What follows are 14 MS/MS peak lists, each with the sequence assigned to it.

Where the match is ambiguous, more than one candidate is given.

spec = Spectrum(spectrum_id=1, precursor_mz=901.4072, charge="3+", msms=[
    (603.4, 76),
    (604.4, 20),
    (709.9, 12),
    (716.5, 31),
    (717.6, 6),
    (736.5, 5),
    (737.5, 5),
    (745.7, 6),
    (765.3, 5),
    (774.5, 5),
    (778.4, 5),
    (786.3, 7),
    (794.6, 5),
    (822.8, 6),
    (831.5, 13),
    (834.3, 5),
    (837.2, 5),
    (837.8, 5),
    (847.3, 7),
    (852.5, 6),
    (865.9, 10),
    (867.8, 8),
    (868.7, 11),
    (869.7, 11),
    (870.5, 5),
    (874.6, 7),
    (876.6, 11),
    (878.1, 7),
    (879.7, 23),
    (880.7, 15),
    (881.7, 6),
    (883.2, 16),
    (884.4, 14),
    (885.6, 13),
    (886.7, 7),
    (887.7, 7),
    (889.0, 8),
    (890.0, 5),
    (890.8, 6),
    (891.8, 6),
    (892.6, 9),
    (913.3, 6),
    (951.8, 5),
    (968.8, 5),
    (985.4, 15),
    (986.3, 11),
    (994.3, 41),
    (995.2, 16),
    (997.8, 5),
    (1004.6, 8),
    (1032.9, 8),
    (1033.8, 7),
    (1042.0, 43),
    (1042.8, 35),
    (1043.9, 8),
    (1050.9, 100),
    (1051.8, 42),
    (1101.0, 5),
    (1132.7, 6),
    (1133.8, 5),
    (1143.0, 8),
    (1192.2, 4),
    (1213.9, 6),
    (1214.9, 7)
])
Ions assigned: 603.4 [y(5)] | 604.4 [y(5) iso1] | 709.9 [b(13)^2] | 716.5 [y(6)] | 717.6 [y(6) iso1] | 745.7 [b(14)^2] | 831.5 [b(7)] | 879.7 [y(7)] | 880.7 [y(7) iso1] | 994.3 [b(18)^2] | 1050.9 [b(19)^2] | 1132.7 [b(10)] | 1133.8 [b(10) iso1] | 1143.0 [b(21)^2]
Putative peptide: DLEETDKATESQAAGNYYIPSDER 90%
Elemental formula: C113H172N30O47 | Calculated mass: 2701.1991 Da | Intensity explained: 43% | Organism: Selaginella moellendorffii

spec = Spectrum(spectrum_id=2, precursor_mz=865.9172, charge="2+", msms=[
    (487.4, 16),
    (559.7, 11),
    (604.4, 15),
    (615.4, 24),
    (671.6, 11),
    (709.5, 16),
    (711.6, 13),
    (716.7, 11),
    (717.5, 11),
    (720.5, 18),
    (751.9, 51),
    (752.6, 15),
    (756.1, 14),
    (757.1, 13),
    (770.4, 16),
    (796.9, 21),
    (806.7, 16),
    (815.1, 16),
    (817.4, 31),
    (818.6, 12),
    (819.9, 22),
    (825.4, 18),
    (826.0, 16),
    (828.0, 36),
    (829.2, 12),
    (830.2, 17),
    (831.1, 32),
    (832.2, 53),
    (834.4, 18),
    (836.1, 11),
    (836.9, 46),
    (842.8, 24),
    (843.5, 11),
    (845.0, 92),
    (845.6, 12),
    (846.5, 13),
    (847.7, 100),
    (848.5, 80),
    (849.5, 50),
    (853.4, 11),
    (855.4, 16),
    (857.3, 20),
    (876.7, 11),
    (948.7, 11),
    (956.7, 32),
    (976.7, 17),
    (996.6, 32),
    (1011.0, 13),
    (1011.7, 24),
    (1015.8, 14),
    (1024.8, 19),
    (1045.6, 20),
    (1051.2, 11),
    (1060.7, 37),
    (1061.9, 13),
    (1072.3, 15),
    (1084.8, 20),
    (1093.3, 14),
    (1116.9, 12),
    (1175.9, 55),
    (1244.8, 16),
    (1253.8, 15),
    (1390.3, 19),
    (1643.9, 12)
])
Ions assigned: 487.4 [y(4)] | 615.4 [y(6)] | 671.6 [b(6)] | 716.7 [y(7)] | 751.9 [y(14)^2] | 845.6 [y(8)] | 857.3 [parent-H2O^2] | 1060.7 [y(10)] | 1061.9 [y(10) iso1] | 1175.9 [y(11)] | 1244.8 [b(12)]
Putative peptide: VENNVDTNETGASKPR 90%
Elemental formula: C69H115N23O29 | Calculated mass: 1729.8231 Da | Intensity explained: 18%

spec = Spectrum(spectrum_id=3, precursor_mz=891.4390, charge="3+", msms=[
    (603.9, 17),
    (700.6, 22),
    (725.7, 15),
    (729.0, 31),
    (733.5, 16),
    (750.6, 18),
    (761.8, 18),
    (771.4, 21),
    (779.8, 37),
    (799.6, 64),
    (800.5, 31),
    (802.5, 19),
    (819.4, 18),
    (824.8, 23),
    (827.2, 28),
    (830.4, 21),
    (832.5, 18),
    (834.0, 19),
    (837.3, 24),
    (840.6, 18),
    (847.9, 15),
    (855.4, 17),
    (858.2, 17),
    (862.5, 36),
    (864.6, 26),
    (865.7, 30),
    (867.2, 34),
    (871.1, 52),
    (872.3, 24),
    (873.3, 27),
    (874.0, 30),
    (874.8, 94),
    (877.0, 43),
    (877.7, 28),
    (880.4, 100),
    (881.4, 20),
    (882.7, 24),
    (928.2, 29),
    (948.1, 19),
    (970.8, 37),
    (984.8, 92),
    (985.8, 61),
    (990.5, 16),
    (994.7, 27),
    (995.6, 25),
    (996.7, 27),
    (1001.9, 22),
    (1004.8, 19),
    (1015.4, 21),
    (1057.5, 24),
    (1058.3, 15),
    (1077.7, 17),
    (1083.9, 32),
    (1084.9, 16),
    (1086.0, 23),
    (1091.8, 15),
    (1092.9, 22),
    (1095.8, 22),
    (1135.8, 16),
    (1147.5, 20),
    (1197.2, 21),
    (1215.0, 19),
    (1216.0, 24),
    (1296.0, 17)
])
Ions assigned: 725.7 [b(14)^2] | 733.5 [y(6)] | 871.1 [y(15)^2] | 880.4 [y(7)] | 881.4 [y(7) iso1] | 928.2 [y(16)^2] | 970.8 [b(18)^2] | 1135.8 [b(21)^2]
Putative peptide: LAATNALYNALDFAQTNFDNTVER 90%
Elemental formula: C117H178N32O40 | Calculated mass: 2671.2878 Da | Intensity explained: 16%

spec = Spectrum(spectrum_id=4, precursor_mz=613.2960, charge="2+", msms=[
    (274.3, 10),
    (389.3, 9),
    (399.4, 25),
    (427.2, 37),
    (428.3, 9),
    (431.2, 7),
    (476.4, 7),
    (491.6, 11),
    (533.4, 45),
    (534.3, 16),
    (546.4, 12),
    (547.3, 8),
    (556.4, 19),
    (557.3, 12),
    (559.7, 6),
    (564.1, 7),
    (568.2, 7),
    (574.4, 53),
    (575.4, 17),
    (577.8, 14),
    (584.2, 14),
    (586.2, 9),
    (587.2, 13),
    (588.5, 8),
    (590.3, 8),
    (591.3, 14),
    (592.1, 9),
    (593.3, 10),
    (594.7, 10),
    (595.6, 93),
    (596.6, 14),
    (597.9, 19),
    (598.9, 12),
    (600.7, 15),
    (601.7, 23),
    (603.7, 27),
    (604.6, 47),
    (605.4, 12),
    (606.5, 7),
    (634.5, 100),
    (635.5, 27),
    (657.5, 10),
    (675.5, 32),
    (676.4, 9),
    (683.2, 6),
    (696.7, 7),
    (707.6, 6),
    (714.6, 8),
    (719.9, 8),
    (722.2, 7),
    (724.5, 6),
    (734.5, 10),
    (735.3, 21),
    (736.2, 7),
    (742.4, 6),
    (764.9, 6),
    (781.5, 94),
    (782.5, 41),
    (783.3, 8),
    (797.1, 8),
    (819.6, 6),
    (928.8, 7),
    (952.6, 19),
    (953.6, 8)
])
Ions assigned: 274.3 [y(2)] | 389.3 [y(3)] | 427.2 [b(4)-H2O] | 428.3 [b(4)-H2O iso1] | 476.4 [y(4)] | 533.4 [y(5)] | 534.3 [y(5) iso1] | 574.4 [b(5)-H2O] | 575.4 [b(5)-H2O iso1] | 604.6 [parent-H2O^2] | 634.5 [y(6)] | 635.5 [y(6) iso1] | 675.5 [b(6)-H2O] | 676.4 [b(6)-H2O iso1] | 781.5 [y(7)] | 782.5 [y(7) iso1] | 819.6 [b(8)-H2O] | 928.8 [y(8)] | 952.6 [b(9)] | 953.6 [b(9) iso1]
Putative peptide: EPAFFTGSDVR 99%
Elemental formula: C55H80N14O18 | Calculated mass: 1224.5775 Da | Intensity explained: 51%

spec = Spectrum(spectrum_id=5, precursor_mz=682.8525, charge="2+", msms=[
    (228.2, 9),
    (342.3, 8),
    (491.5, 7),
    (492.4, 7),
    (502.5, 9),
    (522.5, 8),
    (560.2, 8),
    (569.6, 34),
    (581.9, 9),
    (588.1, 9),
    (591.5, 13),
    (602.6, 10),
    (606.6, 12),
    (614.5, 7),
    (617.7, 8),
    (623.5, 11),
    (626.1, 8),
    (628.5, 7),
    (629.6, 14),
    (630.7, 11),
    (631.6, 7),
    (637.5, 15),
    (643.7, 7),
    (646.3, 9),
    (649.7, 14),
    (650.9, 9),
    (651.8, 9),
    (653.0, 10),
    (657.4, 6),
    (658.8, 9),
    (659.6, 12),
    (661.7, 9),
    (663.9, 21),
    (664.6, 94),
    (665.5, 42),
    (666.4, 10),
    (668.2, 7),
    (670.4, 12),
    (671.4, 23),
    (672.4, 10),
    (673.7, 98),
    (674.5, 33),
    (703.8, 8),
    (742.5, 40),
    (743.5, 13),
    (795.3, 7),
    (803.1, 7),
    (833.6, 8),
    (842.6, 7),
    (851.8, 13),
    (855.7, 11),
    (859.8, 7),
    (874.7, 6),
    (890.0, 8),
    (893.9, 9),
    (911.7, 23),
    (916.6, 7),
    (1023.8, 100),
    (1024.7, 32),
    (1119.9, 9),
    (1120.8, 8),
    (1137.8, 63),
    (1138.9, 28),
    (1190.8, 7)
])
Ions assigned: 228.2 [b(2)] | 342.3 [b(3)] | 492.4 [b(5)-H2O] | 522.5 [y(4)] | 569.6 [y(10)^2] | 606.6 [b(6)-NH3] | 623.5 [b(6)] | 626.1 [y(11)^2] | 673.7 [parent-H2O^2] | 742.5 [y(6)] | 743.5 [y(6) iso1] | 855.7 [y(7)] | 1023.8 [y(9)] | 1024.7 [y(9) iso1] | 1137.8 [y(10)] | 1138.9 [y(10) iso1] | 1190.8 [b(11)]
Putative peptide: NINPALGYEFAR 99%
Elemental formula: C62H93N17O18 | Calculated mass: 1363.6884 Da | Intensity explained: 44%

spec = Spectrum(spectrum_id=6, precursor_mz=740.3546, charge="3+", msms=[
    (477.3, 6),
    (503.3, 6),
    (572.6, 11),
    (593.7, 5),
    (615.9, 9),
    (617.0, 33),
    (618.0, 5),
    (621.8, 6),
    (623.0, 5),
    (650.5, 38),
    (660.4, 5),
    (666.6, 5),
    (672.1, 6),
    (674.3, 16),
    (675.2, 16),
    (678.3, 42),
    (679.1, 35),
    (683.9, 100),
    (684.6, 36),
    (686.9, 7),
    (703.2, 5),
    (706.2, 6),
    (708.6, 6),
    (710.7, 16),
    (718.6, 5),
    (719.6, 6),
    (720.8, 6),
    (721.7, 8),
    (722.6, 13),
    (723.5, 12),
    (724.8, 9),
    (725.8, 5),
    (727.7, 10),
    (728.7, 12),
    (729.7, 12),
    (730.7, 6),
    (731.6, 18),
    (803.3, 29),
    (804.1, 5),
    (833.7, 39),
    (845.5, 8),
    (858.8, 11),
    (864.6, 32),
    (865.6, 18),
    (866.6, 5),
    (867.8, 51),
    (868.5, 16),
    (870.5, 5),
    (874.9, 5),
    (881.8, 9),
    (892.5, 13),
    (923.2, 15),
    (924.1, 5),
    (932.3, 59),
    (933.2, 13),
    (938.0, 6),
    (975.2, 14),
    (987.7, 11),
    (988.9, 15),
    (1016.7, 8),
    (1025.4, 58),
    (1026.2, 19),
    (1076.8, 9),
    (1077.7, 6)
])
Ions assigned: 617.0 [y(12)^2] | 674.3 [y(13)^2] | 678.3 [b(11)^2] | 683.9 [y(18)^3] | 803.3 [y(15)^2] | 864.6 [y(9)] | 865.6 [y(9) iso1] | 867.8 [y(16)^2] | 932.3 [y(17)^2] | 987.7 [b(18)^2] | 1025.4 [y(18)^2]
Putative peptide: GIWEEEKDRPDGGYQVGGAR 90%
Elemental formula: C95H143N29O33 | Calculated mass: 2218.0403 Da | Intensity explained: 44% | Organism: Selaginella moellendorffii

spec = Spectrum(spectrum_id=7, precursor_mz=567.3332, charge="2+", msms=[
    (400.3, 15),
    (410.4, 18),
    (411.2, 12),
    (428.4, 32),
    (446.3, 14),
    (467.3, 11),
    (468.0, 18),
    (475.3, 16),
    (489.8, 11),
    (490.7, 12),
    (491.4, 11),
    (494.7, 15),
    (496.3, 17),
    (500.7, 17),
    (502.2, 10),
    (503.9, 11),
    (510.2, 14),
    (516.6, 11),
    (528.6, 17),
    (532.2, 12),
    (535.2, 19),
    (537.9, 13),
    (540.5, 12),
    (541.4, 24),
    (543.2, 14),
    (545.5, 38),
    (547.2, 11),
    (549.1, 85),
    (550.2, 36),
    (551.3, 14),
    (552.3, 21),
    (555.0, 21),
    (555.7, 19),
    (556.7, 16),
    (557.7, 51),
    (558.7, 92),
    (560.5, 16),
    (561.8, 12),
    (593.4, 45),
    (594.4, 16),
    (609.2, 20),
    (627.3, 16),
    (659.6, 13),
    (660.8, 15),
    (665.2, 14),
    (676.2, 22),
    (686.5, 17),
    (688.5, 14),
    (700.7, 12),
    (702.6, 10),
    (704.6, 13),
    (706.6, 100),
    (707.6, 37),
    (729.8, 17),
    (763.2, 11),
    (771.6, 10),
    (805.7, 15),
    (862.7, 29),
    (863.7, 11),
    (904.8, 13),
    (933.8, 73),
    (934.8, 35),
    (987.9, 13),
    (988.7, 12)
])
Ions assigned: 410.4 [b(5)-H2O] | 428.4 [b(5)] | 446.3 [y(4)] | 541.4 [b(6)] | 558.7 [parent-H2O^2] | 593.4 [y(5)] | 594.4 [y(5) iso1] | 688.5 [b(7)] | 706.6 [y(6)] | 707.6 [y(6) iso1] | 805.7 [y(7)] | 862.7 [y(8)] | 863.7 [y(8) iso1] | 933.8 [y(9)] | 934.8 [y(9) iso1]
Putative peptide: SLAGVIFEAVK 99%
Elemental formula: C53H88N12O15 | Calculated mass: 1132.6492 Da | Intensity explained: 40%

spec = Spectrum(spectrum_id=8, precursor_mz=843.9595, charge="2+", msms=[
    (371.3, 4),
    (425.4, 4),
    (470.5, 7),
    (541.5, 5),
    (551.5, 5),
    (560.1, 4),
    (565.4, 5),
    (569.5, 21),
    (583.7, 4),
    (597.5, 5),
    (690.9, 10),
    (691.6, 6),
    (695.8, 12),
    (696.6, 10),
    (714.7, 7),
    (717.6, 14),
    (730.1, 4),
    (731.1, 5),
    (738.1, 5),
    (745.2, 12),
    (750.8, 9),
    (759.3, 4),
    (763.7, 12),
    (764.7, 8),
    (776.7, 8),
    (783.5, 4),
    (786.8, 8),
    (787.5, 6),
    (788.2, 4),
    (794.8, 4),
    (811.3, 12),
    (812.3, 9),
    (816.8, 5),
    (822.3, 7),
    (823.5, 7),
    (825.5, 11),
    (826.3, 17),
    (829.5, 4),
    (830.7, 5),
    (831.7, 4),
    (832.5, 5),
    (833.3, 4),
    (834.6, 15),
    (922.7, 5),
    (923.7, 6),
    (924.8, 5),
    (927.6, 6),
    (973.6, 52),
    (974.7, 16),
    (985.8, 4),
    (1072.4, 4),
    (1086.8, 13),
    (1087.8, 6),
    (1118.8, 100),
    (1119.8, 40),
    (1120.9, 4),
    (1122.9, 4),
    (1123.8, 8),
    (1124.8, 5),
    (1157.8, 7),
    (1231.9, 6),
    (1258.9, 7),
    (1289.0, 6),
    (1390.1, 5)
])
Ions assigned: 371.3 [a(4)] | 541.5 [a(6)] | 551.5 [b(6)-H2O] | 560.1 [y(10)^2] | 569.5 [b(6)] | 695.8 [y(13)^2] | 745.2 [y(14)^2] | 776.7 [y(6)] | 794.8 [y(15)^2] | 829.5 [y(7)-H2O] | 1118.8 [y(10)] | 1119.8 [y(10) iso1] | 1231.9 [y(11)] | 1289.0 [y(12)]
Putative peptide: VVVTGLPSSASWQDLK 90%
Elemental formula: C76H123N19O24 | Calculated mass: 1685.8988 Da | Intensity explained: 37%

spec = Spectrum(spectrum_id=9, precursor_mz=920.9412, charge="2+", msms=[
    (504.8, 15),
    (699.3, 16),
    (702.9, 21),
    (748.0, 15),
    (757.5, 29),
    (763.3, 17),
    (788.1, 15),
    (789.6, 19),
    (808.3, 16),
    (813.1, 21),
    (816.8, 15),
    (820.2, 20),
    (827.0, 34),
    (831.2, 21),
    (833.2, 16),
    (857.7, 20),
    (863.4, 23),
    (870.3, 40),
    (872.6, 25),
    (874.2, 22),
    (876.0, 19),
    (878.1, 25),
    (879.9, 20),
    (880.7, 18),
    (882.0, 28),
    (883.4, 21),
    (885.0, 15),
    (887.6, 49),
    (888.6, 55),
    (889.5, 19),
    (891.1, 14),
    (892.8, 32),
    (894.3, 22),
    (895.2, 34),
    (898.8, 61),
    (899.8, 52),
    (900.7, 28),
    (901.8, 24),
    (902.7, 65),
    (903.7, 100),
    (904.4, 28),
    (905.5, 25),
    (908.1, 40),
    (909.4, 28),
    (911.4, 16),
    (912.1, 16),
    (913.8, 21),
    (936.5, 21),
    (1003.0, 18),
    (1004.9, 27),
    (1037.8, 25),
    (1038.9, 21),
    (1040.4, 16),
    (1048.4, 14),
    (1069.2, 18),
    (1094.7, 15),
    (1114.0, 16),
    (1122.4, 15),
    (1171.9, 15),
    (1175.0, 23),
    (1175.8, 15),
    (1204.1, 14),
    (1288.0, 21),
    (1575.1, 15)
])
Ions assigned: 788.1 [y(14)^2] | 789.6 [y(7)] | 887.6 [b(8)-H2O] | 912.1 [parent-H2O^2] | 936.5 [y(8)] | 1037.8 [y(9)] | 1038.9 [y(9) iso1] | 1175.0 [y(10)] | 1175.8 [y(10) iso1] | 1288.0 [y(11)] | 1575.1 [y(14)]
Putative peptide: HETADIHTFSWGVANR 90%
Elemental formula: C81H117N25O25 | Calculated mass: 1839.8652 Da | Intensity explained: 15%

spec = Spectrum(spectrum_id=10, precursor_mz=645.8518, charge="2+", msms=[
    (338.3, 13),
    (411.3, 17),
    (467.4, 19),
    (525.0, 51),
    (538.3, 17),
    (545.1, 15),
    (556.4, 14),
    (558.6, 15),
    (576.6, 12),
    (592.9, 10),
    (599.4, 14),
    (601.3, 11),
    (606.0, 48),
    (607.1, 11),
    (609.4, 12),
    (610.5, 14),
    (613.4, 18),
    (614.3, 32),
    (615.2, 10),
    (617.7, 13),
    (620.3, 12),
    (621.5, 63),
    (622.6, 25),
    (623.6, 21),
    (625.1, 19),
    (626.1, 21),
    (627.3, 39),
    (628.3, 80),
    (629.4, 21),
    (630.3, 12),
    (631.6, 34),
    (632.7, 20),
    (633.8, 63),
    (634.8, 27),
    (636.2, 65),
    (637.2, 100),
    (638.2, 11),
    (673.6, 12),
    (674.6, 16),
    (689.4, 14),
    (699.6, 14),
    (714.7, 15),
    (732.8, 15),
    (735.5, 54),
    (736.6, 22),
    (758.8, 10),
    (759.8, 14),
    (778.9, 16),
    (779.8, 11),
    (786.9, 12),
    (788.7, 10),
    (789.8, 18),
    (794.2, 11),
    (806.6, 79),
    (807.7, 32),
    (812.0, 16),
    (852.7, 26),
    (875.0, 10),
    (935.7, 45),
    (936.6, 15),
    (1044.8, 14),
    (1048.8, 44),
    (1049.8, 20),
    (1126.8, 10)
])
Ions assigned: 338.3 [b(3)-H2O] | 411.3 [y(3)] | 467.4 [b(4)-H2O] | 525.0 [y(9)^2] | 556.4 [b(5)] | 621.5 [y(5)] | 622.6 [y(5) iso1] | 637.2 [parent-H2O^2] | 735.5 [y(6)] | 736.6 [y(6) iso1] | 806.6 [y(7)] | 807.7 [y(7) iso1] | 935.7 [y(8)] | 936.6 [y(8) iso1] | 1048.8 [y(9)] | 1049.8 [y(9) iso1] | 1126.8 [b(10)-H2O]
Putative peptide: ELLEANPIYTK 99%
Elemental formula: C59H95N13O19 | Calculated mass: 1289.6867 Da | Intensity explained: 39%

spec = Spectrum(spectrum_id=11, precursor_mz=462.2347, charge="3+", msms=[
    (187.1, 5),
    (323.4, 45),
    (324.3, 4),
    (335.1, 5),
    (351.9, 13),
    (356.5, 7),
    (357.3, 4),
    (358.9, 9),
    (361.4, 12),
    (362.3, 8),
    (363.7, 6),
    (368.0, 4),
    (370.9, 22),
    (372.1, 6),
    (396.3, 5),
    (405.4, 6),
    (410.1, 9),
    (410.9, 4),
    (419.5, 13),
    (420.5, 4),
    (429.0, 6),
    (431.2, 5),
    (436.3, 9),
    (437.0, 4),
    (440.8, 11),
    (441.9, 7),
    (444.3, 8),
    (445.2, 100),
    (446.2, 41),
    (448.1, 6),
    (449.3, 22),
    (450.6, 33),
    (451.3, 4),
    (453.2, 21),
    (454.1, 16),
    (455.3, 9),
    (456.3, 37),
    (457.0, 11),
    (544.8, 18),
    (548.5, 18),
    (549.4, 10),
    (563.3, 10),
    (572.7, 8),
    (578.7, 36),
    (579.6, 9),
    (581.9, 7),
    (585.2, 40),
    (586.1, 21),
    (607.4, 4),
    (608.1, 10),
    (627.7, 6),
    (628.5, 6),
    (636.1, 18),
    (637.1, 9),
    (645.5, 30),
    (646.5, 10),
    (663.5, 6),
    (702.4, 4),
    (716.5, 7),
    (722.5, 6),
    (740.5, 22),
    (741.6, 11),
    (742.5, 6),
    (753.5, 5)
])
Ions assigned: 323.4 [y(7)^2] | 358.9 [y(8)^2] | 370.9 [b(7)^2] | 419.5 [b(8)^2] | 449.3 [y(5)] | 455.3 [b(4)] | 456.3 [parent-H2O^3] | 548.5 [y(6)] | 608.1 [y(12)^2] | 645.5 [y(7)] | 646.5 [y(7) iso1] | 716.5 [y(8)] | 722.5 [b(7)-H2O] | 740.5 [b(7)] | 741.6 [b(7) iso1]
Putative peptide: GIHM(ox)VDAPVSGGTK 99%
Elemental formula: C58H97N17O20S | Calculated mass: 1383.6816 Da | Intensity explained: 31%

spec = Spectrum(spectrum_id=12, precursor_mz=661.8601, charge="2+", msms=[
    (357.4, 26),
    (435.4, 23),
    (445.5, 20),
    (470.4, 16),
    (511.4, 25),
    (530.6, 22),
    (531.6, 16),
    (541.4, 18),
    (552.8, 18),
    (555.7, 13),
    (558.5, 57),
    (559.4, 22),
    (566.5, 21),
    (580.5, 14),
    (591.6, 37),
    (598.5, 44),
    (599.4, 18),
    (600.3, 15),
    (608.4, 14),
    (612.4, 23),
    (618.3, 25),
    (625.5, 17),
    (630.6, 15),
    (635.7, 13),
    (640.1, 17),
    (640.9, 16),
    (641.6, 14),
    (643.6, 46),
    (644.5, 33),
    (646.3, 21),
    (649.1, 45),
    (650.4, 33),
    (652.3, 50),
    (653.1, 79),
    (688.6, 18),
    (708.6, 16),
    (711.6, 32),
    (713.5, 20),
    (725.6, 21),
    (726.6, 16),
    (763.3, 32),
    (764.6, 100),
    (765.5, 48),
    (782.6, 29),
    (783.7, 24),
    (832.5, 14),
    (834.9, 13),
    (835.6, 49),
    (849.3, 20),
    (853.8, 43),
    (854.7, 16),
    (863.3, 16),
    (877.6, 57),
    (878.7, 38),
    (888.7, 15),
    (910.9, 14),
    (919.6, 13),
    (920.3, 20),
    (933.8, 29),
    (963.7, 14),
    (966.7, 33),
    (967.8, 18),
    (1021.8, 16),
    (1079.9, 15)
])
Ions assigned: 357.4 [b(3)] | 435.4 [y(3)] | 470.4 [b(4)] | 541.4 [b(5)] | 598.5 [y(4)] | 599.4 [y(4) iso1] | 612.4 [b(6)] | 653.1 [parent-H2O^2] | 711.6 [y(5)] | 725.6 [b(7)] | 782.6 [y(6)] | 853.8 [y(7)] | 854.7 [y(7) iso1] | 888.7 [b(8)] | 966.7 [y(8)] | 967.8 [y(8) iso1] | 1079.9 [y(9)]
Putative peptide: NEILAALYM(ox)LR 99%
Elemental formula: C59H99N15O17S | Calculated mass: 1321.7064 Da | Intensity explained: 28%

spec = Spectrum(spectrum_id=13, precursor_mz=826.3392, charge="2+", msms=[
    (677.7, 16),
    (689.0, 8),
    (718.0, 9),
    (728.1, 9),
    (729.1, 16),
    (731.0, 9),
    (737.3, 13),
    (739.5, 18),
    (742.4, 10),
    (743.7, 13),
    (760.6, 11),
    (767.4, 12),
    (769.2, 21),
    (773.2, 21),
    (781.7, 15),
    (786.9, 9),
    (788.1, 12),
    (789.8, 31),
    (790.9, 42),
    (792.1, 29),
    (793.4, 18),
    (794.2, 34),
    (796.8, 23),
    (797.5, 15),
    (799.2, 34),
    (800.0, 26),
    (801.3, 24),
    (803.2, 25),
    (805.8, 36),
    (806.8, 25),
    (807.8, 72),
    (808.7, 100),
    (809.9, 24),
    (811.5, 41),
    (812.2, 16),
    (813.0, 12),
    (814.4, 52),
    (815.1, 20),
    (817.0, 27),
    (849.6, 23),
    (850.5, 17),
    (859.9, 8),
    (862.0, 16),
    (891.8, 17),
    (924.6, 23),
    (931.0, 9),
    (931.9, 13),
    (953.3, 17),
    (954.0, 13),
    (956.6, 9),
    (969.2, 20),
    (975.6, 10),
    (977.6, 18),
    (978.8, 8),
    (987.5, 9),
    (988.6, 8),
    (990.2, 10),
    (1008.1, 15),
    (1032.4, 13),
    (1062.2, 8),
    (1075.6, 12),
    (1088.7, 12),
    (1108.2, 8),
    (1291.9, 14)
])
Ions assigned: 739.5 [y(16)^2] | 977.6 [y(11)] | 978.8 [y(11) iso1] | 1032.4 [b(12)]
Putative peptide: SSGEGEQGAGDGEDASAK 90%
Elemental formula: C62H98N20O33 | Calculated mass: 1650.6605 Da | Intensity explained: 4%

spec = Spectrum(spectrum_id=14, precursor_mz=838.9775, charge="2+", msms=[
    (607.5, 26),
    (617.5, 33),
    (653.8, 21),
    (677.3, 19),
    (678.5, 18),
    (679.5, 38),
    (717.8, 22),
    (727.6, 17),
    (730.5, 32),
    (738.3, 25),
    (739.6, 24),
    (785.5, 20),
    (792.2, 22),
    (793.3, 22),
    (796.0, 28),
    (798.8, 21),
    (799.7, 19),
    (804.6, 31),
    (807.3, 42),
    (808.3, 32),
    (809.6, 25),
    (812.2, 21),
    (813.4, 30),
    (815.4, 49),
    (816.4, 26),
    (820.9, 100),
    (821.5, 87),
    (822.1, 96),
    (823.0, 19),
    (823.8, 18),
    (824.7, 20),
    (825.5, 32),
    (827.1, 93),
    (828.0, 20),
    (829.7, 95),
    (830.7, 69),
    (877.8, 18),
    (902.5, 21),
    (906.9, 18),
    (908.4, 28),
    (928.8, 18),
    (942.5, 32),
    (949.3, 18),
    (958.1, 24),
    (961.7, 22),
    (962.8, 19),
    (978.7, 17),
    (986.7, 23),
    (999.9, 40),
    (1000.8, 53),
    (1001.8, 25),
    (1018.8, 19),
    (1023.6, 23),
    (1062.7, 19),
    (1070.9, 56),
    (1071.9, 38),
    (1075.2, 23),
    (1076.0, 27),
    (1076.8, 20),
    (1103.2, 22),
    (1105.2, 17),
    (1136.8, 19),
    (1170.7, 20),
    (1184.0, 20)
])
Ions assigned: 607.5 [b(6)] | 617.5 [y(5)] | 829.7 [y(7)] | 942.5 [y(8)] | 961.7 [b(10)] | 999.9 [y(9)] | 1070.9 [y(10)] | 1071.9 [y(10) iso1] | 1184.0 [y(11)]
Putative peptide: FAM(ox)AGIAGILVTDLLR 90%
Elemental formula: C76H129N19O21S | Calculated mass: 1675.9331 Da | Intensity explained: 18% | Organism: Selaginella moellendorffii

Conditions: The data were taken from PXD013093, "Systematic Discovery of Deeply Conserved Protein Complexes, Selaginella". In terms of species, the sample is from Selaginella moellendorffii. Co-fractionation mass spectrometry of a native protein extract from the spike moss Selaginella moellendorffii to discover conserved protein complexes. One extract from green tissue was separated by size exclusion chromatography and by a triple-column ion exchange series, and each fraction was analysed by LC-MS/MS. Digestion: trypsin. Analysis was carried out on Orbitrap Fusion Lumos. Fragments were measured at unit resolution, so match them within 0.5 m/z.